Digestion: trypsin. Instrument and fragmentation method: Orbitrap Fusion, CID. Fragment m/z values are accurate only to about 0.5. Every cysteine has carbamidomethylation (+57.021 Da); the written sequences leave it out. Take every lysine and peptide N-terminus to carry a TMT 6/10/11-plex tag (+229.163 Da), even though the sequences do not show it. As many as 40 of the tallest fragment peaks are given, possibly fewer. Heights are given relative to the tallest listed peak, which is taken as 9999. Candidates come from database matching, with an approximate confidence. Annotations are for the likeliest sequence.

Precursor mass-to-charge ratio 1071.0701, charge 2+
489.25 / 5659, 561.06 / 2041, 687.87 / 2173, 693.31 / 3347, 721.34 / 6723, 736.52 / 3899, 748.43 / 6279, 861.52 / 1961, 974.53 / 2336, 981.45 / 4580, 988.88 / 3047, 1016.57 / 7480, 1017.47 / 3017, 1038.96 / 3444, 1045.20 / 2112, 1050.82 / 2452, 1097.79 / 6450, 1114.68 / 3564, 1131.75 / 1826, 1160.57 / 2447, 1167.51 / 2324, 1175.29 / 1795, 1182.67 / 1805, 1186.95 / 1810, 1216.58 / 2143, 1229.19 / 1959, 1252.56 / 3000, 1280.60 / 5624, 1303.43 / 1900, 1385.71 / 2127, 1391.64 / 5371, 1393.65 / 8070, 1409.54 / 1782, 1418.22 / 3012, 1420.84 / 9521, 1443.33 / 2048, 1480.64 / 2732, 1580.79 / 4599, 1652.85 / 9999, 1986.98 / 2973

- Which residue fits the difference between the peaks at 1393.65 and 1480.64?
  The gap amounts to 86.99; the matching residue is serine (S) at residue mass 87.03.

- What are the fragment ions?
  {"489.25": "y2", "561.06": "b3", "693.31": "a4", "721.34": "b4", "748.43": "y5", "861.52": "y6", "974.53": "y7", "981.45": "b6", "1160.57": "y9", "1167.51": "b8", "1280.60": "b9", "1393.65": "b10", "1420.84": "y11", "1480.64": "b11", "1580.79": "y12", "1652.85": "b13"}

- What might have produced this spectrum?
  EMACPYSVLISGDIK (confidence 99%)

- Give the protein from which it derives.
  Protein FAM98B (FAM98B, Q52LJ0), residues 90 to 104.

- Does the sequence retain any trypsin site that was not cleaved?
  None present.

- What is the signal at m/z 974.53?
  At m/z 974.53 the ion is y7, which denotes the last 7 residues (LISGDIK), charge 1+.

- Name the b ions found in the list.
  b3, b4, b6, b8, b9, b10, b11 and b13.